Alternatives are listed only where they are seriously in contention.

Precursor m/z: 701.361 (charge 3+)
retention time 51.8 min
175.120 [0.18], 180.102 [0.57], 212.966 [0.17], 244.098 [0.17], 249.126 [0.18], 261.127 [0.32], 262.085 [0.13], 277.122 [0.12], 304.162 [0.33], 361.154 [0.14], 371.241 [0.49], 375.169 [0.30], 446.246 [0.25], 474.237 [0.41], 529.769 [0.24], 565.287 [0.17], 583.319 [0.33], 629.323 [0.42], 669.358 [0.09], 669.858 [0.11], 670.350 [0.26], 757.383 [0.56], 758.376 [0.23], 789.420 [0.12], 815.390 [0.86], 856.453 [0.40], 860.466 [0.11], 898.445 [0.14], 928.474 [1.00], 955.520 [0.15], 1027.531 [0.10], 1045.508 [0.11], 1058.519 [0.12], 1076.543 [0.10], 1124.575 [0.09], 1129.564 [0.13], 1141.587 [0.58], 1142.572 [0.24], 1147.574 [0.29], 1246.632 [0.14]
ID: ALAEHPAVAESAVVSSPDPVR
Estimated probability: 0.90
Mods: none | Elemental formula: C91H148N26O31 | Share of listed intensity explained: 35% | Backbone bonds with an ion: 10 of 20 | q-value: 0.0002 | Species: Bos taurus | Neutral mass: 2101.061 Da | Termini: one end was not made by the enzyme | Order taken from the database: A1-V8, E10-S11, P17-D18, P19-V20
Fragment ions: 175.120 is y_1; 371.241 is y_3; 529.769 is b_11-H2O++; 565.287 is b_12-H2O++; 583.319 is y_5; 670.350 is y_6; 757.383 is y_7; 789.420 is b_8; 856.453 is y_8; 860.466 is b_9; 955.520 is y_9; 1058.519 is b_11-H2O; 1076.543 is b_11; 1129.564 is b_12-H2O; 1147.574 is b_12; 1246.632 is b_13

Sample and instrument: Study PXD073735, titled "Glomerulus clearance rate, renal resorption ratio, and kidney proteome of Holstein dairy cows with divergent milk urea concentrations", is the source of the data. The sample under study is from Bos taurus. Experimental condition: strain: German Holstein; material: kidney cortex and medulla; medium: total mixed ration, 15% crude protein. For digestion, trypsin was used. Source instrument: Q Exactive HF.